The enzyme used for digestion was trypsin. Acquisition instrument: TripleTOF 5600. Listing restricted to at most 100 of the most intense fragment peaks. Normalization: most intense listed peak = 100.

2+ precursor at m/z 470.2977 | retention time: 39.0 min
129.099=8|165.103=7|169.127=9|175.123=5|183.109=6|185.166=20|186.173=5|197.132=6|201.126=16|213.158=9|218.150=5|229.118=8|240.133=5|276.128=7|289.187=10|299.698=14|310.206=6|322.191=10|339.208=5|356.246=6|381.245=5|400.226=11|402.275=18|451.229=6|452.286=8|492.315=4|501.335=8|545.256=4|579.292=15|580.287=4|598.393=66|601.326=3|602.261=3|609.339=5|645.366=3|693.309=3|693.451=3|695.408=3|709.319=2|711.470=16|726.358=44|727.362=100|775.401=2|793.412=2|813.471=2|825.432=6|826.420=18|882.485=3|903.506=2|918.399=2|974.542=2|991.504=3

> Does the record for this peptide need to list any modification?
No, there is none to report.

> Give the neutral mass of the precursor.
The expression (m/z − 1.00728) × 2 evaluates to 938.581 Da.

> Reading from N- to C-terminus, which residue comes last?
K, lysine.

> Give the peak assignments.
218.15: y2 +AK; 289.19: y3 +A; 402.28: y4 +L; 501.34: y5 +V; 598.39: y6 +P; 299.70: y6^2; 711.47: y7 +L; 356.25: y7^2; 229.12: b2 +EV; 201.13: a2; 452.29: PVLAA internal

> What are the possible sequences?
EVLPVLAAK 0.99

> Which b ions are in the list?
b2.